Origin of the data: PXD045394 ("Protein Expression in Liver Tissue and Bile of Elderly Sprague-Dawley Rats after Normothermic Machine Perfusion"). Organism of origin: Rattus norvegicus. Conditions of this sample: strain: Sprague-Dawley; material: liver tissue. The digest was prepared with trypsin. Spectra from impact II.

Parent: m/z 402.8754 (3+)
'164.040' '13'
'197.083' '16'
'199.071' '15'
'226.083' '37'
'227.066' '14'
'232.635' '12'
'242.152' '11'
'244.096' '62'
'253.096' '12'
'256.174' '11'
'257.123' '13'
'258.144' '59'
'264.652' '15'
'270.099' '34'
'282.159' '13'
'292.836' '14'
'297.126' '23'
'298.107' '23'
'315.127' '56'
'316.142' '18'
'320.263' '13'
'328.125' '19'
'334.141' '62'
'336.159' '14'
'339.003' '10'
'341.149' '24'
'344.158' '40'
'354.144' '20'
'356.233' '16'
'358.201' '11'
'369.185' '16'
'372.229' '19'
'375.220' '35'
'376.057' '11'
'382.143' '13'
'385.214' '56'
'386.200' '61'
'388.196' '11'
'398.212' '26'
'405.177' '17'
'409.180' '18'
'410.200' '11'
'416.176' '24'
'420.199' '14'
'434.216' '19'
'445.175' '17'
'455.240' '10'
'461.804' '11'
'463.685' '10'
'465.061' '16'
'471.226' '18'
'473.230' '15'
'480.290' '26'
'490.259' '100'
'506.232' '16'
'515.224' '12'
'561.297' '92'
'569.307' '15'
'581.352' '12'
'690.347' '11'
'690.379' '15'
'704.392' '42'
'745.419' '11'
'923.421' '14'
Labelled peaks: b2-H2O 226.083, b2-NH3 227.066, b2 244.096, y2-NH3 258.144, b3-NH3 298.107, b3 315.127, int(DAF) 334.141, y3-NH3 386.200, int(DAFA) 405.177, b4-NH3 445.175, y4-NH3 473.230, y4 490.259, b5-H2O 515.224, y5 561.297, y7 745.419
Proposed peptide: QDAFALASQQK
Probability correct: 99%
Formula: C52H83N15O18 | Theoretical neutral mass: 1205.6041 Da | Precursor error: +0.3 ppm | Share of listed intensity explained: 42% | Bond coverage: 5 of 10 | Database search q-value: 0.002 | Residues the ladder does not order: Q1-D2, A5-L6, S8-K11